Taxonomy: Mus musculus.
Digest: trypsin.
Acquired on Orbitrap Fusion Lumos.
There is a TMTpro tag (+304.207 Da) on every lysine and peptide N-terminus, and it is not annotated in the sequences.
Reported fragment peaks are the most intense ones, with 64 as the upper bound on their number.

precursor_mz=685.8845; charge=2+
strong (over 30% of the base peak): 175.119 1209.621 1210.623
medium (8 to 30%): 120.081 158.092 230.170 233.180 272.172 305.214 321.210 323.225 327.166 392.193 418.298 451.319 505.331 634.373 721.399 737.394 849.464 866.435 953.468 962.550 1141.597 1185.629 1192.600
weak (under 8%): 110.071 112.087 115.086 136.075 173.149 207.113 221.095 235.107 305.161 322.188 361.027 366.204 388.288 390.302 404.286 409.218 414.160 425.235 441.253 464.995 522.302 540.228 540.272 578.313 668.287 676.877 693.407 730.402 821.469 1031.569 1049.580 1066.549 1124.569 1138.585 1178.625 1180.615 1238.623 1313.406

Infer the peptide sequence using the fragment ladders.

Precursor m/z 685.8845 at 2+ works out to 1369.754 Da neutral mass.

Reading the y ions from the C-terminus, with water plus a proton (19.018) as the start:
y1 175.119: +156.101 = R
y2 322.188: +147.069 = F
y3 409.218: +87.030 = S
y4 522.302: +113.084 = L/I
y6 737.394: +215.092 = a gap, perhaps N + T, or Q + S
y7 866.435: +129.041 = E
y8 953.468: +87.033 = S
Going from the last y ion to the whole peptide (MH+): 417.29 = L/I with the terminal +304.21

b series, N-terminal end first, starting from the mass of a proton (1.007):
b1 418.298: +417.291 = L/I with the terminal +304.21
b2 505.331: +87.033 = S
b3 634.373: +129.042 = E
b4 721.399: +87.026 = S
b5 849.464: +128.065 = Q
b6 962.550: +113.086 = L/I
b7 1049.580: +87.030 = S
Subtracting water and the last b ion from MH+: 303.17 = a gap, perhaps F + R

The match is LSESQLSFR (calculated mass 1369.753 Da). These steps cannot tell L from I.

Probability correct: 99%
Peak identities:
R-NH3 immonium 112.09
F immonium 120.08
y1-NH3+ 158.09
y1+ 175.12
y2-NH3+ 305.16
whole tag 305.21
y2+ 322.19
a1+ 390.30
y3-NH3+ 392.19
y3+ 409.22
b1+ 418.30
b2+ 505.33
y4+ 522.30
b3+ 634.37
precursor-H2O++ 676.88
a4+ 693.41
b4+ 721.40
y6+ 737.39
a5+ 821.47
b5+ 849.46
y7+ 866.44
y8+ 953.47
b6+ 962.55
b7-H2O+ 1031.57
b7+ 1049.58